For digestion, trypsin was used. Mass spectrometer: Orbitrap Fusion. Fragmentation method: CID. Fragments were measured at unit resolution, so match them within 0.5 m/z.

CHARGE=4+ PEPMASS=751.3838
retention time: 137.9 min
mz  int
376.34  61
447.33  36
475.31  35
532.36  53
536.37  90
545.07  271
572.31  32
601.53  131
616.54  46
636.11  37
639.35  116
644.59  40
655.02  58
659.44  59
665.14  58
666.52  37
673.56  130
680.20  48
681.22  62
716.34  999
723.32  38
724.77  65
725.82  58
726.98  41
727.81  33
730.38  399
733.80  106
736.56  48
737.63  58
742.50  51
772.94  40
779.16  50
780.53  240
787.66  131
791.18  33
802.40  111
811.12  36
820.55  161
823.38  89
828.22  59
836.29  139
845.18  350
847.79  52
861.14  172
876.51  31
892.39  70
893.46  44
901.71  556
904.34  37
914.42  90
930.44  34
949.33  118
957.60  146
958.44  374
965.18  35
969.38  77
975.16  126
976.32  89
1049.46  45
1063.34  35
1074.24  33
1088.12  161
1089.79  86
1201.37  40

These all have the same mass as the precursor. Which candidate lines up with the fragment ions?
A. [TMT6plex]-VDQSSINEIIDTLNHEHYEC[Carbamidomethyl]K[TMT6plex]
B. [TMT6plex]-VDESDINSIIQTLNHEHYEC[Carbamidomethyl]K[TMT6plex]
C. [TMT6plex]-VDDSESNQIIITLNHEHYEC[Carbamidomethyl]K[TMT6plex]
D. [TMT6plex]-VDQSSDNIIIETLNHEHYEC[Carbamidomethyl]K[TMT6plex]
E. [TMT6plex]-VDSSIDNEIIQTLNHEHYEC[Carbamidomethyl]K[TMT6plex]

D, which is [TMT6plex]-VDQSSDNIIIETLNHEHYEC[Carbamidomethyl]K[TMT6plex]. Compare the matched b and y ions: 16 for A, 16 for B, 15 for C, 24 for D and 16 for E.

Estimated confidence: 90%
Peak identities:
ion	m/z
y12++	901.71
y13++	958.44
y11++	845.18
y10++	780.53
b6+	861.14
b17++ or b8+	1088.12
y11-NH3++ or y11-H2O++	836.29
b7+	975.16
y13-NH3++ or y13-H2O++	949.33
b7+ isotope	976.32
y4+	828.22
y3+	665.14
b9+	1201.37
y5+	965.18